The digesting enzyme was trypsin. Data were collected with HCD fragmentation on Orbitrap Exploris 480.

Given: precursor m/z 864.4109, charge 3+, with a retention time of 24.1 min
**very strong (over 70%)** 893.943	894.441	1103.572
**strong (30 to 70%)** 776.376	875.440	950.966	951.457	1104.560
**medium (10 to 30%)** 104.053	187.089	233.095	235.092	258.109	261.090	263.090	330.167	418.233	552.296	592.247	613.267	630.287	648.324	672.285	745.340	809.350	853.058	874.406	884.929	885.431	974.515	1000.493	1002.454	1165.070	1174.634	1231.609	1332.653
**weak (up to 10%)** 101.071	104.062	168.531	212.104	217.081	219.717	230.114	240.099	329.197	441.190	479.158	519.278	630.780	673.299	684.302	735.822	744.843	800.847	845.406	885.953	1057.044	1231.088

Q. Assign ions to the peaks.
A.
418.233	y4
519.278	y5
648.324	y6
776.376	y7
875.440	y8
974.515	y9
1103.572	y10
1231.609	y11
1332.653	y12
261.090	b2
874.406	b7
1002.454	b8
630.287	b10++
744.843	b12++
809.350	b13++
672.285	b11-NH3++
735.822	b12-H2O++
800.847	b13-NH3++
233.095	a2
101.071	imm. Q
104.053	imm. M
745.340	b12++ isotope

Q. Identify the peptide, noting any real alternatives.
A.
1) MEENKLEQEQTQEVVQETEAAK	0.99

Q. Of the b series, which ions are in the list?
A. b2, b7, b8, b10, b12 and b13.

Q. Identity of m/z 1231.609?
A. The identity of the m/z 1231.609 peak is y11: the last 11 residues (QEVVQETEAAK), charge 1+.

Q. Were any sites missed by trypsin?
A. Uncut after K5; total 1.